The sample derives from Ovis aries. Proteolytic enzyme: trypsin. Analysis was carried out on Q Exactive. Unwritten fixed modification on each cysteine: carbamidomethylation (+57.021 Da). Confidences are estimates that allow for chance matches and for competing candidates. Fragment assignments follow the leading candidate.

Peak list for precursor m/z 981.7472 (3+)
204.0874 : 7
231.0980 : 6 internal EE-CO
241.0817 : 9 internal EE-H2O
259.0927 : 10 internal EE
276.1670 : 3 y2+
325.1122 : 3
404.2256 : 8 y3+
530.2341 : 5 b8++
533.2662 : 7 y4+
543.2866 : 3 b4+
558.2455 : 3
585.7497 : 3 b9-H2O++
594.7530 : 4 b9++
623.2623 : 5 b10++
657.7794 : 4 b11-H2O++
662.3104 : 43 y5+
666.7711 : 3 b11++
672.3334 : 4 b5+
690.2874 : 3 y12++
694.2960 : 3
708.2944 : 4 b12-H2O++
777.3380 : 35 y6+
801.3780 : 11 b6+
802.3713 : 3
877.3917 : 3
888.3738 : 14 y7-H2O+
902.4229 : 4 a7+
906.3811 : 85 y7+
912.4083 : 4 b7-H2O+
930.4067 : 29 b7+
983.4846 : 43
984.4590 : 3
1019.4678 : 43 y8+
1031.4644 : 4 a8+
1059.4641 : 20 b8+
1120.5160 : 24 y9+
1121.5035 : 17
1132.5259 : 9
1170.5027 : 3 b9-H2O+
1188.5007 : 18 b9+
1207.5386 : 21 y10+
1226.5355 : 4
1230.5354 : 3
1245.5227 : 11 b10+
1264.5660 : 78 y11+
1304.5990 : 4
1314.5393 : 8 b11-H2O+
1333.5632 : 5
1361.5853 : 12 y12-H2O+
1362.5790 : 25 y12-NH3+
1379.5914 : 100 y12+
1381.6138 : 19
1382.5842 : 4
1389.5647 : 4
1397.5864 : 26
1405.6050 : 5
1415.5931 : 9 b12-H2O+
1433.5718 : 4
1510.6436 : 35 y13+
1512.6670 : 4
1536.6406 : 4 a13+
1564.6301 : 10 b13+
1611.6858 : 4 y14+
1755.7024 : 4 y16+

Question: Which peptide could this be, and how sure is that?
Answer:
#1 KREEEEEEEGSTMN[Deamidated]GSTIEDEEQTR, probability 0.99

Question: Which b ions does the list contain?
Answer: b4, b5, b6, b7, b8, b9, b10, b11 and b13.

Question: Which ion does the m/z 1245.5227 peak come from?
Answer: The peak at m/z 1245.5227 belongs to b10+, i.e. the first 10 residues (KREEEEEEEG), charge 1+.

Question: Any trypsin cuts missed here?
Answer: 2: after K1 and R2.